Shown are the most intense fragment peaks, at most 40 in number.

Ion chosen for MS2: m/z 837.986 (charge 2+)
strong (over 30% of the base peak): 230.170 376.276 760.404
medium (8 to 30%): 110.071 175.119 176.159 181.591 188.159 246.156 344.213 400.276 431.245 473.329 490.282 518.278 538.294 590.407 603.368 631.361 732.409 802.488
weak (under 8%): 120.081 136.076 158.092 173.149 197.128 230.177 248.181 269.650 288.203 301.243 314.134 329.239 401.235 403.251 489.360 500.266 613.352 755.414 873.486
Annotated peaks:
ion	m/z
intact tag	230.170
internal-PDT	314.134
b1	344.213
y1	376.276
a2	403.251
b2	431.245
y2	489.360
a3	490.282
b3-H2O	500.266
b3	518.278
y3	590.407
a4	603.368
b4-H2O	613.352
b4	631.361
a5	732.409
b5	760.404
y5	802.488
b6	873.486
Best hit: [TMT6plex]-NSSLEIPDTLK[TMT6plex]
Estimated probability: 0.99
Calculated monoisotopic mass: 1673.9605 Da
Explained intensity: 66%
Protein: General transcription factor 3C polypeptide 1 (GTF3C1, A0A0B8RSV3)
Measured neutral mass: 1673.957 Da
Order not shown by the fragments: P7-D8

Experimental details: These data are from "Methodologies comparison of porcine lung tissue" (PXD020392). The biological source of the sample is Sus scrofa domesticus. Sample conditions: material: lung tissue; tmt mix: control and hydrogen sulfide inhalation lung samples; fraction: fraction 4. Digested with trypsin. For these measurements the instrument was Orbitrap Fusion Lumos and fragmentation was done by HCD.